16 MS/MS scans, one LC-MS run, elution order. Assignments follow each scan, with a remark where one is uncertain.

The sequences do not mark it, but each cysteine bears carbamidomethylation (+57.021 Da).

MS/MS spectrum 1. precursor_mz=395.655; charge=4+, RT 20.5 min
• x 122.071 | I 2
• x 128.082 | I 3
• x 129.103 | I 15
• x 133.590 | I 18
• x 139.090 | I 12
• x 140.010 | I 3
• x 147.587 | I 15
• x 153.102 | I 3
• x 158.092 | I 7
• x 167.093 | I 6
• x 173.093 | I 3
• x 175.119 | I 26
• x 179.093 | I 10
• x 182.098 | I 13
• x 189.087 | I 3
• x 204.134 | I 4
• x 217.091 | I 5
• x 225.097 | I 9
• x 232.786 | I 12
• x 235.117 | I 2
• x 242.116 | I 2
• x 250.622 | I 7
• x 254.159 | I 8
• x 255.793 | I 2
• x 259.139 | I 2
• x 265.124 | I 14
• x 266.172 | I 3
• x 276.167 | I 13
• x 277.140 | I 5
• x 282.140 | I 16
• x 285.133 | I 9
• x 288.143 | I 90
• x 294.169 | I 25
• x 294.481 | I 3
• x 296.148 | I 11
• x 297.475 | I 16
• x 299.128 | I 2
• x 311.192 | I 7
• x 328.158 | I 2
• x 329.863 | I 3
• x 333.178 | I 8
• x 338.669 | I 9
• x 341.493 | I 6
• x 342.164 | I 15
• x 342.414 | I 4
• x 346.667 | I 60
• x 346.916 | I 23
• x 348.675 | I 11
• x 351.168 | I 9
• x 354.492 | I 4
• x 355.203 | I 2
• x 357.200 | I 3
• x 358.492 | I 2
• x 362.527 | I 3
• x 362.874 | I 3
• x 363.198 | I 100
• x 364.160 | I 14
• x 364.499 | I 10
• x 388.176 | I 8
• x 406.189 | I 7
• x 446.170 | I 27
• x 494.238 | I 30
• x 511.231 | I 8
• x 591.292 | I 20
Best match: RHS[Phospho]HSHS[Phospho]PMSTR - about even / RHSHS[Phospho]HS[Phospho]PMSTR - less likely / RHS[Phospho]HS[Phospho]HSPMSTR - less likely
Explained peaks (first sequence):
  363.198 y3
  494.238 y4
  446.170 b7-H3PO4(2+)
  175.119 y1
  294.169 b2
  591.292 y5
  147.587 b2(2+)
  276.167 y2
  182.098 b3-H3PO4(2+)
  296.148 y5(2+)
  511.231 y9-H3PO4(2+)
  158.092 y1-NH3
  277.140 b2-NH3
  266.172 a2
  259.139 y2-NH3

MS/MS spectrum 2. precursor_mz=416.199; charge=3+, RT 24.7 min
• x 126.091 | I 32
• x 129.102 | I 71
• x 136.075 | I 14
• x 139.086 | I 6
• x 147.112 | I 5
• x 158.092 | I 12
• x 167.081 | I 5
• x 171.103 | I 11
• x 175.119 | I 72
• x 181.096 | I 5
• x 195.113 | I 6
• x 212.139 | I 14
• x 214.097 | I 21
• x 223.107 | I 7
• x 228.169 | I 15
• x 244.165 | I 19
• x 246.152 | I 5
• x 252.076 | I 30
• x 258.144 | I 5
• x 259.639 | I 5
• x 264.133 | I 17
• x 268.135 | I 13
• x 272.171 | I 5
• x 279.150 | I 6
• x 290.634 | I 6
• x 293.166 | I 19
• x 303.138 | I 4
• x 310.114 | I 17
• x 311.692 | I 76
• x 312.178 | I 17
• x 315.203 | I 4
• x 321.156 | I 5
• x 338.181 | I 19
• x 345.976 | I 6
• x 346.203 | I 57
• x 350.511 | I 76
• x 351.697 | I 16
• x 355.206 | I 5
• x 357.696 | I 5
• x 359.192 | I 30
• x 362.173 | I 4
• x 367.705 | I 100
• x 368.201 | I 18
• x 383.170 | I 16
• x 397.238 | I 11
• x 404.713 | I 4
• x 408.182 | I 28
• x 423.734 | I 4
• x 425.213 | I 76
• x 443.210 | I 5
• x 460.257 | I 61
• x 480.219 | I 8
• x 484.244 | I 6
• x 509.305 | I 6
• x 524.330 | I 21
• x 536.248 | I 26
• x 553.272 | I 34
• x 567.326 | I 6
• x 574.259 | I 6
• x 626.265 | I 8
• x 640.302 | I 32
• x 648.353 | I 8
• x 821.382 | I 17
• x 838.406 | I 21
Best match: VKT[Phospho]PTSQSYR - more likely than not / VKTPT[Phospho]SQSYR - less likely
Explained peaks (first sequence):
  425.213 y3
  175.119 y1
  553.272 y4
  640.302 y5
  408.182 y3-NH3
  536.248 y4-NH3
  838.406 y7
  338.181 y2
  821.382 y7-NH3
  228.169 b2
  136.075 imm Y
  268.135 y4-H2O(2+)
  158.092 y1-NH3
  509.305 b5-H3PO4
  574.259 y9(2+)
  321.156 y2-NH3
  362.173 y6-H2O(2+)

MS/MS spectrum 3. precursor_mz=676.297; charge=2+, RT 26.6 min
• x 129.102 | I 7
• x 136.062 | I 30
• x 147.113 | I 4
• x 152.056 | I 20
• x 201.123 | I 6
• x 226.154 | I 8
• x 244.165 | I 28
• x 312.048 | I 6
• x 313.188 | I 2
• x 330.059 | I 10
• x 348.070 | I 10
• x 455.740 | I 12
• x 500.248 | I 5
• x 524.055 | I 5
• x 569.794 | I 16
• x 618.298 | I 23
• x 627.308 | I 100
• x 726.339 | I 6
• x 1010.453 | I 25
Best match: DLDRPESQS[Phospho]PK - highly likely / DLDRPES[Phospho]QSPK - less likely
Explained peaks (first sequence):
  627.308 precursor-H3PO4(2+)
  244.165 y2
  1010.453 b9-H3PO4
  569.794 y10-H3PO4(2+)
  455.740 y8-H3PO4(2+)
  226.154 y2-H2O
  129.102 y1-H2O
  201.123 a2
  726.339 b6
  500.248 b4
  147.113 y1
  313.188 y3-H3PO4

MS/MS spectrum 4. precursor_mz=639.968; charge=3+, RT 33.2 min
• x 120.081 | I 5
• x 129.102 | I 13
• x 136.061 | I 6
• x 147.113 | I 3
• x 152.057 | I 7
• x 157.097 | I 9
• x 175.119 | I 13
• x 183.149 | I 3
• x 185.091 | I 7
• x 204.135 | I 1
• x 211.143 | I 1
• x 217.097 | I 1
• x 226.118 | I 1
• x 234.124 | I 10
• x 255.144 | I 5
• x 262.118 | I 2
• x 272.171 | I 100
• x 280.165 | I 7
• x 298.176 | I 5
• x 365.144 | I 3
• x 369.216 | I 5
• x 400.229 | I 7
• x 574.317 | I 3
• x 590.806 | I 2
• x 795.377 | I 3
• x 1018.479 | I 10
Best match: SPLAMSHASGVKTS[Phospho]PDPR - more likely than not / SPLAMSHASGVKT[Phospho]SPDPR - less likely / SPLAMSHAS[Phospho]GVKTSPDPR - less likely
Explained peaks (first sequence):
  272.171 y2
  175.119 y1
  1018.479 y9-H2O
  157.097 a2
  280.165 b3-H2O
  185.091 b2
  298.176 b3
  255.144 y2-NH3
  369.216 b4
  795.377 b8
  183.149 internal PL-CO
  211.143 internal PL

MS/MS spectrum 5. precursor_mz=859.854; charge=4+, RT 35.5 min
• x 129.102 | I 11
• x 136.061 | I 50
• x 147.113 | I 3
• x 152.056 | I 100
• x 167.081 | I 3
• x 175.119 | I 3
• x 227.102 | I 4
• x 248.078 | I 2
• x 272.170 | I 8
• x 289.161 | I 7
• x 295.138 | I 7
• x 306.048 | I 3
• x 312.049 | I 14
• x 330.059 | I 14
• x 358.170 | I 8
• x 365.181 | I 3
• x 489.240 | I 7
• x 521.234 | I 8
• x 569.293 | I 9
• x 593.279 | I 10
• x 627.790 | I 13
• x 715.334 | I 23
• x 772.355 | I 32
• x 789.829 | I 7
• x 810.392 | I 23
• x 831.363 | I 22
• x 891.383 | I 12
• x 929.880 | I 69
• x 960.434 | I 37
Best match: RS[Phospho]SEEVDGQHPAQEEVPES[Phospho]PQTSGPEAENR - about even / RSS[Phospho]EEVDGQHPAQEEVPES[Phospho]PQTSGPEAENR - about even
Explained peaks (first sequence):
  929.880 b16(2+)
  960.434 y9
  772.355 y7
  715.334 y6
  831.363 b15-H3PO4(2+)
  627.790 y12-H3PO4(2+)
  593.279 y11(2+)
  358.170 y6(2+)
  289.161 y2
  789.829 y14(2+)
  489.240 y4
  227.102 internal PE
  175.119 y1

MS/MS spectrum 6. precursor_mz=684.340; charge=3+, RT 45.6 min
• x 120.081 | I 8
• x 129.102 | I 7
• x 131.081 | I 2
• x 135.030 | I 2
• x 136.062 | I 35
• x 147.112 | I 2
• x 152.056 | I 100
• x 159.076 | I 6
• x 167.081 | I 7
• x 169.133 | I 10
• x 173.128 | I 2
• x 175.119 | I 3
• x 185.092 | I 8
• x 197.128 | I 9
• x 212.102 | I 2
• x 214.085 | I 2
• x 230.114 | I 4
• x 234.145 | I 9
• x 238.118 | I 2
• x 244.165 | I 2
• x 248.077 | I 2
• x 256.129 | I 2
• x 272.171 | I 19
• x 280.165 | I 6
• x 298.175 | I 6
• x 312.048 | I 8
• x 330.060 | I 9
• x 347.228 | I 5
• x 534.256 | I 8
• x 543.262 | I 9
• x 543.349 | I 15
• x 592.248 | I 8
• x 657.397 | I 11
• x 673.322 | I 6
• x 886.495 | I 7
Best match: ASPVTTS[Phospho]PTAATTQNPVLSK - about even / ASPVTTSPTAAT[Phospho]TQNPVLSK - less likely / ASPVTT[Phospho]SPTAATTQNPVLSK - less likely / ASPVT[Phospho]TSPTAATTQNPVLSK - less likely
Explained peaks (first sequence):
  543.349 y5
  657.397 y6
  234.145 y2
  129.102 y1-H2O
  886.495 y8
  159.076 b2
  347.228 y3
  147.112 y1
  131.081 a2
  256.129 b3
  238.118 b3-H2O

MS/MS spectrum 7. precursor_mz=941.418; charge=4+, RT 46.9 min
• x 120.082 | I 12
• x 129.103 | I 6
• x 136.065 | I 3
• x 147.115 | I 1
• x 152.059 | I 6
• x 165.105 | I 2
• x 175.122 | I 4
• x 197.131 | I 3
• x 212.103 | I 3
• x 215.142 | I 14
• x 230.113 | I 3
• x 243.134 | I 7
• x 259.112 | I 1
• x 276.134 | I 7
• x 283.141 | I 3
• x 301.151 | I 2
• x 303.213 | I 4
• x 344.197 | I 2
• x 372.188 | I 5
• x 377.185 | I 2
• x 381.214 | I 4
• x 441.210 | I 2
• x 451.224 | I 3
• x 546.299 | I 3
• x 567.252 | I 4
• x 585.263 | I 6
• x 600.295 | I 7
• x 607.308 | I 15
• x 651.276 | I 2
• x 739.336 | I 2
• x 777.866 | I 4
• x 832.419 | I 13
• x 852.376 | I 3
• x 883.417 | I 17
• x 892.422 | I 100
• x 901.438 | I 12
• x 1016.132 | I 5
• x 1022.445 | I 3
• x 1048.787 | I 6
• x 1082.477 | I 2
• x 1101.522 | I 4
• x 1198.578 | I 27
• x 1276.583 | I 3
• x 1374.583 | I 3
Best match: ELFQTPGHTEESMTDDKITEVSCKS[Phospho]PQPESFK - highly likely
Explained peaks:
  892.422 b8-H2O
  1198.578 y21-H3PO4(2+)
  607.308 y5
  215.142 a2
  832.419 y7
  901.438 y8-H3PO4
  120.082 imm F
  243.134 b2
  276.134 internal FQ
  129.103 y1-H2O
  1048.787 y27(3+)
  372.188 b3-H2O
  381.214 y3
  1374.583 y11
  1276.583 y11-H3PO4
  230.113 internal QT
  212.103 internal QT-H2O
  852.376 b15(2+)
  451.224 y8-H3PO4(2+)
  1082.477 y28(3+)
  651.276 internal PGHTEE
  377.185 internal FQT
  147.115 y1

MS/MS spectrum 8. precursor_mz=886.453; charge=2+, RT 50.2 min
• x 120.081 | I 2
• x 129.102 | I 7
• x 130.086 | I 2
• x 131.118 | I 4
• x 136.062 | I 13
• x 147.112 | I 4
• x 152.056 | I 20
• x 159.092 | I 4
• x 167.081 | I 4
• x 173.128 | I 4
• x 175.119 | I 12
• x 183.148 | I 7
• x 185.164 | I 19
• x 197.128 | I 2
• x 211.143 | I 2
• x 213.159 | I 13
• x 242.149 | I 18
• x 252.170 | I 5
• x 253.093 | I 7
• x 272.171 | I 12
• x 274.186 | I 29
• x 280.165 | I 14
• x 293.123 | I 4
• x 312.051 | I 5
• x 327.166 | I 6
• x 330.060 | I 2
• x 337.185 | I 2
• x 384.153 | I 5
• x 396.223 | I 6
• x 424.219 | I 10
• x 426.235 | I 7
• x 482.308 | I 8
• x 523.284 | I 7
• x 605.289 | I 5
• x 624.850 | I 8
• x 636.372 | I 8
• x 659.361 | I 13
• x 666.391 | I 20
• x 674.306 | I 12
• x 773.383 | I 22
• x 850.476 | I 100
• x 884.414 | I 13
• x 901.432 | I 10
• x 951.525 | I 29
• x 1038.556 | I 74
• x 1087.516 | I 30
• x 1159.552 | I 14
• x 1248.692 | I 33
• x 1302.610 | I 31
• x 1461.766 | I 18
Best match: IVSGS[Phospho]PISTPSPSPLPR - highly likely
Explained peaks:
  850.476 y8
  1038.556 y10
  1248.692 y12
  951.525 y9
  666.391 y6
  185.164 a2
  1461.766 y15-H3PO4
  213.159 b2
  659.361 y13-H3PO4(2+)
  272.171 y2
  175.119 y1
  482.308 y4
  636.372 b7-H3PO4
  624.850 y12(2+)
  523.284 b6-H3PO4
  183.148 internal PI-CO
  426.235 b5-H3PO4
  211.143 internal PI

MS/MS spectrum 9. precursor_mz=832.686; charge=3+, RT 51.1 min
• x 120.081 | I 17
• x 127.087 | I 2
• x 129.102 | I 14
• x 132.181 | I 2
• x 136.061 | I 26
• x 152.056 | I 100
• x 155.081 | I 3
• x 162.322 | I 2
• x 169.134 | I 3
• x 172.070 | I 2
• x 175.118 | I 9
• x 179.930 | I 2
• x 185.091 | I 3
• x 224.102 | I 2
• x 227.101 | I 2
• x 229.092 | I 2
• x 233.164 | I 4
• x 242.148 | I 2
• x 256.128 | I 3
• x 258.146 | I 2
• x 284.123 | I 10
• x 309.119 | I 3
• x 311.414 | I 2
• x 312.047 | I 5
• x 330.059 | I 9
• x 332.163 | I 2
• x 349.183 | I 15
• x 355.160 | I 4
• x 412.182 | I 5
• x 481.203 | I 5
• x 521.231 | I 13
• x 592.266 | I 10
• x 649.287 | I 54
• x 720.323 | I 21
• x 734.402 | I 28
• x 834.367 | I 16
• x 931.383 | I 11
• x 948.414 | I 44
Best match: GNPGEQS[Phospho]PSPEQFINNAGAGDSSR - about even / GNPGEQSPS[Phospho]PEQFINNAGAGDSSR - less likely
Explained peaks (first sequence):
  649.287 y7
  948.414 y10
  720.323 y8
  120.081 imm F
  834.367 y9
  349.183 y3
  521.231 y5
  931.383 y10-NH3
  284.123 internal PGE
  592.266 y6
  175.118 y1
  412.182 internal PGEQ
  355.160 internal PEQ
  155.081 internal PG
  309.119 b4-NH3
  185.091 internal PS
  227.101 internal PE
  127.087 internal PG-CO
  229.092 internal NN
  172.070 b2

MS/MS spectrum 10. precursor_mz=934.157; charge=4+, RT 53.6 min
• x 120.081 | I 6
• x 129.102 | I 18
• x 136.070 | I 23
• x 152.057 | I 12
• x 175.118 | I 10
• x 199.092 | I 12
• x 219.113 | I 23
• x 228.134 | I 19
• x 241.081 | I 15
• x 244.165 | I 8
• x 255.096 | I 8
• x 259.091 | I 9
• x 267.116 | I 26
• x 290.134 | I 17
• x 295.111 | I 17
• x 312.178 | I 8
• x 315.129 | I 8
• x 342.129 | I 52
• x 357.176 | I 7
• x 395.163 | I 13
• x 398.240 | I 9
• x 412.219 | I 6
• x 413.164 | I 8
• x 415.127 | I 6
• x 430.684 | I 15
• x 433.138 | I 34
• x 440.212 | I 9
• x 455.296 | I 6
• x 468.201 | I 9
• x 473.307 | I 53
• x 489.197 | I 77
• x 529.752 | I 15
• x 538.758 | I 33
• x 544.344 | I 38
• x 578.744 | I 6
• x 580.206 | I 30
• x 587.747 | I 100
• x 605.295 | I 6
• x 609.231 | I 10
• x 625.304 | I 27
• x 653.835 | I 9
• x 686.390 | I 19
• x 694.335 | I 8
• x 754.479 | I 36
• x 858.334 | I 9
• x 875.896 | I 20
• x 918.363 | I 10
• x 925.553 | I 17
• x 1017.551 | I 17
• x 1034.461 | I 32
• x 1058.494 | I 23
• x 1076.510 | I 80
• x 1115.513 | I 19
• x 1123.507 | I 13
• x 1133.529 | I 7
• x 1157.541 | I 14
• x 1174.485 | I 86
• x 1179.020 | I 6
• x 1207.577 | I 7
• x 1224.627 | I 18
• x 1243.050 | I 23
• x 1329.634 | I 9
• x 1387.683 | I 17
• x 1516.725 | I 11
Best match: YMAENPTAGVVQEEEEDNLEYDS[Phospho]DGNPIAPTKK - highly likely
Explained peaks:
  473.307 y4
  544.344 y5
  754.479 y7
  1034.461 b10
  267.116 a2
  1115.513 b11-H2O
  228.134 internal AGV
  129.102 y1-H2O
  1224.627 y12-H3PO4
  925.553 y9
  1387.683 y13-H3PO4
  295.111 b2
  1123.507 y30(3+)
  1516.725 y14-H3PO4
  918.363 b9-NH3
  609.231 b5
  398.240 internal APTK
  694.335 y13-H3PO4(2+)
  315.129 internal AEN
  357.176 internal VQE
  1133.529 b11
  1207.577 y11
  455.296 y4-H2O

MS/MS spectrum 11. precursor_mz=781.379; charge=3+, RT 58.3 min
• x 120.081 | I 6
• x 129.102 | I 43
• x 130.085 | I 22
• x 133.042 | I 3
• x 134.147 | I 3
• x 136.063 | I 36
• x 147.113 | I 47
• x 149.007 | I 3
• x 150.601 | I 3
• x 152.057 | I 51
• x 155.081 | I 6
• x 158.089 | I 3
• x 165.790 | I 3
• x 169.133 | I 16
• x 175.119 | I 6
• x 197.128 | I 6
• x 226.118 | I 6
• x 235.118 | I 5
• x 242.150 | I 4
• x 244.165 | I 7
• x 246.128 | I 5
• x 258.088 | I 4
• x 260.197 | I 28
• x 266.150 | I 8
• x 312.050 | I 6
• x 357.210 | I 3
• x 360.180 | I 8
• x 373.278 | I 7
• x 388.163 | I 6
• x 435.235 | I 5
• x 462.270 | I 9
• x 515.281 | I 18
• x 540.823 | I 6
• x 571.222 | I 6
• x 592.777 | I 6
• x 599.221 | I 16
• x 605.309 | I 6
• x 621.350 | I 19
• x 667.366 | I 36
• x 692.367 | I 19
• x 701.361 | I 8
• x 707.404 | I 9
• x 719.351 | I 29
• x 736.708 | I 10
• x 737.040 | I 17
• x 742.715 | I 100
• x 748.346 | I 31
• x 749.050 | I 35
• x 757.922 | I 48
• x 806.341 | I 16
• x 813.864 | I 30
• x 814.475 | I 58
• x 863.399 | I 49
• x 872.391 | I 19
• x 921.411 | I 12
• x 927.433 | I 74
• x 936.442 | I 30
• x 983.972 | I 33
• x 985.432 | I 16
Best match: [Gln->pyro-Glu]-QDSS[Phospho]PHLTSQRPVDMVQLLK - more likely than not / [Gln->pyro-Glu]-QDS[Phospho]SPHLTSQRPVDMVQLLK - less likely
Explained peaks (first sequence):
  814.475 y14(2+)
  757.922 y13(2+)
  147.113 y1
  129.102 y1-H2O
  936.442 b17-H3PO4(2+)
  260.197 y2
  130.085 y1-NH3
  985.432 b17(2+)
  806.341 b14(2+)
  921.411 b16(2+)
  707.404 y12(2+)
  373.278 y3

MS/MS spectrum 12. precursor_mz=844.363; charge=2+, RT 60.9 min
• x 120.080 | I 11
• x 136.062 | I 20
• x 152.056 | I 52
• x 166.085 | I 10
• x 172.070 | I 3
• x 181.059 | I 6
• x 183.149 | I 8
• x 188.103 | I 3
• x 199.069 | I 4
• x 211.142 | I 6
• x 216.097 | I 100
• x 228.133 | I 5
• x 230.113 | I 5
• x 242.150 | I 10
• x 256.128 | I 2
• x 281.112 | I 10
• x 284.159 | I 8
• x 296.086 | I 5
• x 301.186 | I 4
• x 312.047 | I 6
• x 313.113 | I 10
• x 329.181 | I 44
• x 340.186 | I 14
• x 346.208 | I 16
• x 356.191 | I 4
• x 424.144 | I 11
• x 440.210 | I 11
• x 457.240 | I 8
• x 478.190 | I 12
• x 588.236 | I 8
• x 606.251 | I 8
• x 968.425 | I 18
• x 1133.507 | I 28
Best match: TNLQPLESTQS[Phospho]QDF - more likely than not / TNLQPLES[Phospho]TQSQDF - less likely / TNLQPLEST[Phospho]QSQDF - less likely
Explained peaks (first sequence):
  216.097 b2
  329.181 b3
  1133.507 y10-H3PO4
  340.186 internal PLE
  478.190 y4-H3PO4
  120.080 imm F
  440.210 b4-NH3
  242.150 internal LQ
  166.085 y1
  281.112 y2
  457.240 b4
  183.149 internal PL-CO
  606.251 y5-H3PO4
  211.142 internal PL
  228.133 internal NL
  230.113 internal TQ
  199.069 b2-NH3
  301.186 a3
  356.191 internal NLQ
  188.103 a2

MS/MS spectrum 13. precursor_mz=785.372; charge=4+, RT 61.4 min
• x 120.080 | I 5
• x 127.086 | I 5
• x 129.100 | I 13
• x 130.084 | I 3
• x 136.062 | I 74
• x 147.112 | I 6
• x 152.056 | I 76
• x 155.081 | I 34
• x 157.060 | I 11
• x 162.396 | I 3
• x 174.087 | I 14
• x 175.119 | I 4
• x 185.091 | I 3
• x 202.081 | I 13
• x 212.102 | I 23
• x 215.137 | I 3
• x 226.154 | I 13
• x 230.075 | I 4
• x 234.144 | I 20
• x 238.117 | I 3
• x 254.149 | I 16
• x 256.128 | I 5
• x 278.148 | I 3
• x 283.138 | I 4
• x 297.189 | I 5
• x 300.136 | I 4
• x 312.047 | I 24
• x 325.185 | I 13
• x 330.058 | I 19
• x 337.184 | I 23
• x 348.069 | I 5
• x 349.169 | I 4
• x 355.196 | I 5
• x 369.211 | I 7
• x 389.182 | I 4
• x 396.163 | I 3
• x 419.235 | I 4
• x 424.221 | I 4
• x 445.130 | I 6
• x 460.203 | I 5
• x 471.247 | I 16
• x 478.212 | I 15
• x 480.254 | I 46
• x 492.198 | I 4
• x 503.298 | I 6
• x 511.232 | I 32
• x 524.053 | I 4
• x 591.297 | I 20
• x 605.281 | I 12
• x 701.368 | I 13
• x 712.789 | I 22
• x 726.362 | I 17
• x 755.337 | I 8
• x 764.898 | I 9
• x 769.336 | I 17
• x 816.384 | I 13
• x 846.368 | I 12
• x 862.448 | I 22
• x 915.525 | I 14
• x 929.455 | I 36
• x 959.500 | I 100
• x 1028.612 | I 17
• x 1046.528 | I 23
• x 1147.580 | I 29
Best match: NSPMAQT[Phospho]PPCHLPNIPGVTSPGTLIEDSK - highly likely / NS[Phospho]PMAQTPPCHLPNIPGVTSPGTLIEDSK - less likely
Explained peaks (first sequence):
  959.500 y9
  480.254 y9(2+)
  1147.580 y11
  1046.528 y10
  862.448 y8
  234.144 y2
  591.297 y5
  254.149 internal PGV
  471.247 y9-H2O(2+)
  478.212 y4
  174.087 a2
  202.081 b2
  325.185 internal LPN
  605.281 internal PPCHL
  369.211 internal PGTL
  147.112 y1
  460.203 y4-H2O
  256.128 internal PGT
  355.196 internal PGVT
  349.169 y3
  300.136 internal PMA
  492.198 internal PPCH
  130.084 y1-NH3
  238.117 internal PGT-H2O

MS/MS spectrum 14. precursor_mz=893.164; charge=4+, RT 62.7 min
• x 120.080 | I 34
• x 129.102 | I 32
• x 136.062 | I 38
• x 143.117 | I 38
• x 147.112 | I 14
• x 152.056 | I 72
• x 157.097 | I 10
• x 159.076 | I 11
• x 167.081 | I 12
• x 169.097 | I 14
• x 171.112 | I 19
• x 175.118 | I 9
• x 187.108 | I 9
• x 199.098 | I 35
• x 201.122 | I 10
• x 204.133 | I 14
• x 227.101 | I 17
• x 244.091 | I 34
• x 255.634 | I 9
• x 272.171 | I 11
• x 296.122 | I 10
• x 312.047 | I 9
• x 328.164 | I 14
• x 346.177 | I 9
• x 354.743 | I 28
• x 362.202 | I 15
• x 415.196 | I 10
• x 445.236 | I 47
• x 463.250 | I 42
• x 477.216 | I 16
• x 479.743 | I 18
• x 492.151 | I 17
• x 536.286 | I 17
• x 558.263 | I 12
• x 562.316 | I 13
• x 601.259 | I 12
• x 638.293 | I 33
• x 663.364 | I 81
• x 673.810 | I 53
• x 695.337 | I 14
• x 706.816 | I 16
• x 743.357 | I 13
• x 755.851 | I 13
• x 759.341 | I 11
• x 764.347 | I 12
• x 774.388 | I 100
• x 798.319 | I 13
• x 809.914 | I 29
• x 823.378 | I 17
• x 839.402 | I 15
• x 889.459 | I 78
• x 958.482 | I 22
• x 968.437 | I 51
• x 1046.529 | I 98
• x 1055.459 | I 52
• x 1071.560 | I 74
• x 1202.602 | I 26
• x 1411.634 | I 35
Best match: GISEDSHLESLQDVGQSAAPTFMIS[Phospho]PETVTGTGK - almost certain
Explained peaks:
  663.364 y7
  889.459 y9
  1071.560 y11-H3PO4
  1055.459 b10
  445.236 y9(2+)
  463.250 y5
  143.117 a2
  1411.634 b13
  120.080 imm F
  244.091 internal QD
  129.102 y1-H2O
  809.914 y16-H3PO4(2+)
  1202.602 y12-H3PO4
  958.482 y10-H3PO4
  171.112 b2
  479.743 y10-H3PO4(2+)
  536.286 y11-H3PO4(2+)
  823.378 y15(2+)
  227.101 internal PE
  477.216 internal PTFM
  362.202 y4
  147.112 y1
  169.097 internal AP
  328.164 internal PTF-H2O
  204.133 y2
  562.316 y6
  755.851 b14(2+)
  159.076 internal SA
  157.097 internal VG
  201.122 internal IS
  187.108 y2-NH3
  346.177 internal PTF

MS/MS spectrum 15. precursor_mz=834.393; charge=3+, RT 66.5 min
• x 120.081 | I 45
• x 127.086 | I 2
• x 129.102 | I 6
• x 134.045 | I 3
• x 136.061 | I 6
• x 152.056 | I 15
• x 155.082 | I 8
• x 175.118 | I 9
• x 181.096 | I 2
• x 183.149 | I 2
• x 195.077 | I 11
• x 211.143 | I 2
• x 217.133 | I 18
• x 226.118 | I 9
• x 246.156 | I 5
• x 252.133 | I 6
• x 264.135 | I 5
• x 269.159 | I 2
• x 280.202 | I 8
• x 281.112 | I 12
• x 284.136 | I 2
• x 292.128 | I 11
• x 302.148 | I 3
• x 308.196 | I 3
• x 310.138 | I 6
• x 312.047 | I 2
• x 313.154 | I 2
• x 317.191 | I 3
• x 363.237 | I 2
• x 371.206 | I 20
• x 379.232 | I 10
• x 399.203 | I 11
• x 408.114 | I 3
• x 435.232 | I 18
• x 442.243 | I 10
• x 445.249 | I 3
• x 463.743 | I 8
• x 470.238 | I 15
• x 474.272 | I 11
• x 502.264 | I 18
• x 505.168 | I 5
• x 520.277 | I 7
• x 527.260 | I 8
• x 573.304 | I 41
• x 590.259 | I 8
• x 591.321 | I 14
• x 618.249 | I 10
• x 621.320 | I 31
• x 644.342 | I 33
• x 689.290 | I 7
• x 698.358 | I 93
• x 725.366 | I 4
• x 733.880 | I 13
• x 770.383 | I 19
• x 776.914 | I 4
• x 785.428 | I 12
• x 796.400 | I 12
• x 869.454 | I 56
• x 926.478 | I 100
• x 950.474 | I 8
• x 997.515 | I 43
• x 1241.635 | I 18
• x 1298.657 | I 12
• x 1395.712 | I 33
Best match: [Acetyl]-ST[Phospho]PPLAASGMAPGPFAGPQAQQAAR - more likely than not / [Acetyl]-S[Phospho]TPPLAASGMAPGPFAGPQAQQAAR - less likely
Explained peaks (first sequence):
  926.478 y9
  698.358 y14(2+)
  869.454 y8
  120.081 imm F
  997.515 y10
  573.304 y5
  644.342 y6
  1395.712 y14
  621.320 y12(2+)
  1241.635 y12
  435.232 y8(2+)
  470.238 internal PGPFA
  733.880 y15(2+)
  1298.657 y13
  399.203 internal PGPF
  379.232 internal PPLA
  618.249 b5
  175.118 y1
  226.118 internal PQ
  590.259 a5
  155.082 internal PG
  463.743 y9(2+)
  527.260 internal PGPFAG
  689.290 b6
  520.277 b5-H3PO4
  252.133 internal PGP
  310.138 b3-H3PO4
  246.156 y2
  505.168 b4
  725.366 y15-NH3(2+)
  308.196 internal PPL
  445.249 y4
  408.114 b3
  317.191 y3
  302.148 internal GPF
  211.143 internal PL
  183.149 internal PL-CO
  127.086 internal PG-CO

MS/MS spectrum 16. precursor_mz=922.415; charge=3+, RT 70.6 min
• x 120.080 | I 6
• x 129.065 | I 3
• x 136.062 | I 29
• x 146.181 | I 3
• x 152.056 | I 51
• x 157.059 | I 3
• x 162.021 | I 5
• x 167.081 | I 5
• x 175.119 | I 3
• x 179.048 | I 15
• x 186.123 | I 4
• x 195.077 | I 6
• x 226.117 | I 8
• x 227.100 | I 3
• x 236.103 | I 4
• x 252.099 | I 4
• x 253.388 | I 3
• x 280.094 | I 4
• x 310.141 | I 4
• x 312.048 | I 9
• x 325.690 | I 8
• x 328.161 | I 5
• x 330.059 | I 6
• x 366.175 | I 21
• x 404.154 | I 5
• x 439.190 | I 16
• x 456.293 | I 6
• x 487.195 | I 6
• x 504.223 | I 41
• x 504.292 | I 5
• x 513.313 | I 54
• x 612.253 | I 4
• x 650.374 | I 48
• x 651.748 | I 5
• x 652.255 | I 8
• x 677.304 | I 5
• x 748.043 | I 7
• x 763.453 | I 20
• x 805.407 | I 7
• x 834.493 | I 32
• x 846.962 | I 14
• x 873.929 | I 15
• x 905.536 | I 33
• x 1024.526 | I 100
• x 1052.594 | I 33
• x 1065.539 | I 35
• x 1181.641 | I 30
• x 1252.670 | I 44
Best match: SS[Phospho]PGQT[Phospho]PEEGAQALAEFAALHGPALR - more likely than not / S[Phospho]SPGQT[Phospho]PEEGAQALAEFAALHGPALR - less likely
Explained peaks (first sequence):
  1024.526 y20(2+)
  513.313 y5
  650.374 y6
  1252.670 y12
  905.536 y9
  1052.594 y10
  834.493 y8
  1181.641 y11
  763.453 y7
  439.190 b5-H3PO4
  846.962 y17(2+)
  325.690 y6(2+)
  226.117 internal GPA
  456.293 y4
  120.080 imm F
  328.161 internal GAQA
  175.119 y1
  157.059 b2-H3PO4
  129.065 internal GA

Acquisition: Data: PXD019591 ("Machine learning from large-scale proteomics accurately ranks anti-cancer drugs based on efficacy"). Taxon: Homo sapiens. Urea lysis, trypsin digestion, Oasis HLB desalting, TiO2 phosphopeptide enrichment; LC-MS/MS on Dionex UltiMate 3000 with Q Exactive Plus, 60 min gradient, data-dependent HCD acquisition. Proteins were digested with trypsin. The experiment used Q Exactive Plus as its mass spectrometer.